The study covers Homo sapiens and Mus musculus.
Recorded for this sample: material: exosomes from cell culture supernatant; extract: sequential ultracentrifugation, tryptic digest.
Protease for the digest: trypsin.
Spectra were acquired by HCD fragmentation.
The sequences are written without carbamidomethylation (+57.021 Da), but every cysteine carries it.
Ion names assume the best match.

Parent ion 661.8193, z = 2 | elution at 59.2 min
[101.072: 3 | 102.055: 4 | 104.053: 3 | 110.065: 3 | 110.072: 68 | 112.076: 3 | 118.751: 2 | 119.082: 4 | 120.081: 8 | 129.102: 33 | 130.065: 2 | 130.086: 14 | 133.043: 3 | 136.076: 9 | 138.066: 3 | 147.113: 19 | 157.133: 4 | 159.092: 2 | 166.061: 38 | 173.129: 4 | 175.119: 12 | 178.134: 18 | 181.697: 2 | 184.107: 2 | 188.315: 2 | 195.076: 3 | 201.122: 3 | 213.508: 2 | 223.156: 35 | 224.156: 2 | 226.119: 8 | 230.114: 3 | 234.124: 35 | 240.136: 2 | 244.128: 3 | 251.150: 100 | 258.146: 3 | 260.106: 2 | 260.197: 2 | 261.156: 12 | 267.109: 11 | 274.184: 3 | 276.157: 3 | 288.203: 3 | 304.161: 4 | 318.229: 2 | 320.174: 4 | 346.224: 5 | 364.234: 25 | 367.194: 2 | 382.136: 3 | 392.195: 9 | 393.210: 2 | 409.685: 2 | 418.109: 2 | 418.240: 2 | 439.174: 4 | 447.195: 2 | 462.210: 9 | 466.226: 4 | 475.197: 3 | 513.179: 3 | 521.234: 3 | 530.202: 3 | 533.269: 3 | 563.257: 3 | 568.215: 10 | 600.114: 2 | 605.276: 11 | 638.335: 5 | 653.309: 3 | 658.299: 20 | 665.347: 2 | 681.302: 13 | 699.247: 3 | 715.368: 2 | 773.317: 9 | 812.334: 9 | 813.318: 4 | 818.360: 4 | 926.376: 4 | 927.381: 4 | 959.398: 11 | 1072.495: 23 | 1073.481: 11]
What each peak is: y(1) +K at 147.113, y(2) +N at 261.156, y(3) +M at 392.195, y(4) +E at 521.234, y(5) +H at 658.299, y(6) +D at 773.317, y(7) +W at 959.398, y(8) +L at 1072.495, y(9)++ +H at 605.276, b(2) +LH at 251.150, b(3) +L at 364.234, b(5) +WD at 665.347, b(7)++ +HE at 466.226, y(1)-H2O at 129.102, y(1)-NH3 at 130.086, y(2)-NH3 at 244.128, b(3)-H2O at 346.224, a(2) at 223.156, p-NH3++ at 653.309, HE internal at 267.109, DHE internal at 382.136, WDH internal at 439.174, DHEM internal at 513.179, WDHE internal at 568.215, immonium E at 102.055, immonium M at 104.053, immonium H at 110.072, immonium W at 159.092, a(2) iso1 at 224.156
Leading candidate: LHLWDHEMNK
Est. probability: 99%
Modifications: none
Calculated mass: 1321.6237 Da
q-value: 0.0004
Stretches of unproven order: none